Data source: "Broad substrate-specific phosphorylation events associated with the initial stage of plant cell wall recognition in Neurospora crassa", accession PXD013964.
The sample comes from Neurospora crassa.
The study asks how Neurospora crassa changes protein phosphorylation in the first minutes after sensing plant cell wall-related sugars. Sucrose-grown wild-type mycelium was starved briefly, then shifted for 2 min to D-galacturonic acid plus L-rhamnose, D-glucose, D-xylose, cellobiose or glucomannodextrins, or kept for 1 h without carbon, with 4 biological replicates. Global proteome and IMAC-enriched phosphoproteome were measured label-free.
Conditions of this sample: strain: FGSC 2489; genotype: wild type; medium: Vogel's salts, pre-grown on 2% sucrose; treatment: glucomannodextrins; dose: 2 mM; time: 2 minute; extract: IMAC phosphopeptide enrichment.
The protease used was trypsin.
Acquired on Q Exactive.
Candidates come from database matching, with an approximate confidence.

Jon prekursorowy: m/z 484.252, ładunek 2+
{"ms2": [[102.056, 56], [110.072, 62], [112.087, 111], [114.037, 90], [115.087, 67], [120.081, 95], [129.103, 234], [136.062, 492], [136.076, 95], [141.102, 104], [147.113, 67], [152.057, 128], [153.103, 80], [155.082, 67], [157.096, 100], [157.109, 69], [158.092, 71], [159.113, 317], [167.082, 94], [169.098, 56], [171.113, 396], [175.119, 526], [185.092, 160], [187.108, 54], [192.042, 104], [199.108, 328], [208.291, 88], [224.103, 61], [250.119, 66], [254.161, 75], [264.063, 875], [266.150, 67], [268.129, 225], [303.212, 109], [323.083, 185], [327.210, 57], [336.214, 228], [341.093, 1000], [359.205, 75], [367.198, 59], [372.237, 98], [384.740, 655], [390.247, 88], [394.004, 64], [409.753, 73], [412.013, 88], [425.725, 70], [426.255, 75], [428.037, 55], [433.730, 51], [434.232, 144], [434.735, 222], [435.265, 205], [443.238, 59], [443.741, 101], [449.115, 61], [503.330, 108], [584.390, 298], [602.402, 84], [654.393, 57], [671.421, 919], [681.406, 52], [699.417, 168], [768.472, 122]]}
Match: TPS[+79.9663]VLSKR (confidence 98%)
Modified residues: phosphorylation on S3 | Formula: C38H71N12O15P | Calculated mass: 966.4899 Da | Matched intensity: 43% | Backbone bonds with an ion: 7 of 7 | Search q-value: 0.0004 | Source protein: chitin synthase (chs-5, Q7RVP6) | Location: 597-604 | Residues whose order the peaks leave open: none
Interpreted peaks:
y(1) 175.119
y(2) 303.212
y(3) 390.247
y(4) 503.330
y(5) 602.402
y(7)²⁺ 433.730
b(2) 199.108
y(1)-H2O 157.109
y(1)-NH3 158.092
y(3)-H2O 372.237
y(5)-H2O 584.390
y(6)-H3PO4 671.421
y(6)-H3PO4²⁺ 336.214
y(7)-H3PO4 768.472
y(7)-H3PO4²⁺ 384.740
b(3)-H3PO4 268.129
b(4)-H3PO4 367.198
a(2) 171.113
precursor-H3PO4²⁺ 435.265
R-NH3 immonium 112.087